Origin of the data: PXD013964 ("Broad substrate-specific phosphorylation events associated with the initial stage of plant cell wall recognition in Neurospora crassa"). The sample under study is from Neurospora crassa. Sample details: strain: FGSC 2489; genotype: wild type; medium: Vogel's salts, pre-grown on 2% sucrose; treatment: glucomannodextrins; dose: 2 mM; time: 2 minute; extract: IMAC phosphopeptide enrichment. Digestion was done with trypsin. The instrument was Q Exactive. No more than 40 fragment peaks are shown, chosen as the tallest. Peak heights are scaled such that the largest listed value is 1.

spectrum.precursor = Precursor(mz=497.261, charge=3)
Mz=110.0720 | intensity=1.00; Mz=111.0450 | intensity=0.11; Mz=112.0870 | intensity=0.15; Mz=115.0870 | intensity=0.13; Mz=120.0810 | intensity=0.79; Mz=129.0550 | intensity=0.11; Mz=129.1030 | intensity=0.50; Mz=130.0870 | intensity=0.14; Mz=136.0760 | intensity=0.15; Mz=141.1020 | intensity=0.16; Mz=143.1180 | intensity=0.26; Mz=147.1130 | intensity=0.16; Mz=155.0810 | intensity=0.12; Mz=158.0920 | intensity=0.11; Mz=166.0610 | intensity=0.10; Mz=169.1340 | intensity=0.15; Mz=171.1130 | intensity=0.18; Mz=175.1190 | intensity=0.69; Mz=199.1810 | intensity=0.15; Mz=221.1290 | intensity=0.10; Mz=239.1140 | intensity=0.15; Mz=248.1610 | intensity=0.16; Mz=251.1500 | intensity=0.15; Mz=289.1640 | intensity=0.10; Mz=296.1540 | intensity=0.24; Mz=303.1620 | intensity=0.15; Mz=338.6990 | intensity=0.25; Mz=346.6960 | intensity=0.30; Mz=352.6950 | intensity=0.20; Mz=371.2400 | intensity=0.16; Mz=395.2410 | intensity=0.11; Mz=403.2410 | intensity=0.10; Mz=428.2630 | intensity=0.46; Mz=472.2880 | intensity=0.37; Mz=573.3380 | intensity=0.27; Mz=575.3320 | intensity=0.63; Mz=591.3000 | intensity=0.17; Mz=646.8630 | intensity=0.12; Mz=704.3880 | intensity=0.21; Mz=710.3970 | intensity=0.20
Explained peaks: y1 +R = 175.1190, y3 +PV = 371.2400, y4 +G = 428.2630, y5 +F = 575.3320, y1-NH3 = 158.0920, y11-H3PO4 2+ = 646.8630, b5-H3PO4 = 591.3000, b5-H3PO4 2+ = 296.1540, b6-H3PO4 = 704.3880, b6-H3PO4 2+ = 352.6950, int GP = 155.0810, imm H = 110.0720, imm R-NH3 = 112.0870, imm F = 120.0810
Possible peptides:
  VHRES[Phospho]LIFGPVR (prob. 99%)
PTMs: phosphorylation on S5 | Elemental formula: C64H105N20O19P | Share of listed intensity explained: 52% | Species: Neurospora crassa | Order not shown by the fragments: V1-I7, P10-V11